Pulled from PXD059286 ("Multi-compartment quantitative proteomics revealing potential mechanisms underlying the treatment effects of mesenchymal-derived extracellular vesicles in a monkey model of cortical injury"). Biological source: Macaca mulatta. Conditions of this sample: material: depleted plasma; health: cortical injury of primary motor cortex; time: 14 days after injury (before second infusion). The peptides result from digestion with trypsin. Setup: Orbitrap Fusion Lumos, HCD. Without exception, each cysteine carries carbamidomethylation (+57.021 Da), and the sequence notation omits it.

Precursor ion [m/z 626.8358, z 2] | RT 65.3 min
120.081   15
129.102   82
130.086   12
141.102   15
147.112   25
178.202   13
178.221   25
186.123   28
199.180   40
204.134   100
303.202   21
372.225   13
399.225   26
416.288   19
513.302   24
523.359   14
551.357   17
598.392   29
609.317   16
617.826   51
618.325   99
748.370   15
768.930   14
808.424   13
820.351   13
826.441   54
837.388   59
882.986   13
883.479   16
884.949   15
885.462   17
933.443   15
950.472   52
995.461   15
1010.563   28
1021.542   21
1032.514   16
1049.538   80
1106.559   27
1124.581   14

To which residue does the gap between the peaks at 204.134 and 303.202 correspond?
With a residue mass of 99.068, valine (V) matches the gap of 99.068.

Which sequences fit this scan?
QNPRPEDLVGK, probability 0.99

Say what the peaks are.
129.102: y_1-18
130.086: y_1-17
147.112: y_1
186.123: y_2-18
204.134: y_2
303.202: y_3
416.288: y_4
513.302: y_5-18
617.826: precursor-18^2
618.325: precursor-17^2
820.351: b_7-17
837.388: b_7
933.443: b_8-17
950.472: b_8
1010.563: y_9
1021.542: a_9
1032.514: b_9-17
1049.538: b_9
1106.559: b_10

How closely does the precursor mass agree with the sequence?
The m/z should be 626.8359 in theory, so the error is -0.1 ppm.

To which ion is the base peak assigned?
At m/z 204.134: y_2, corresponding to the last 2 residues (GK), charge 1+.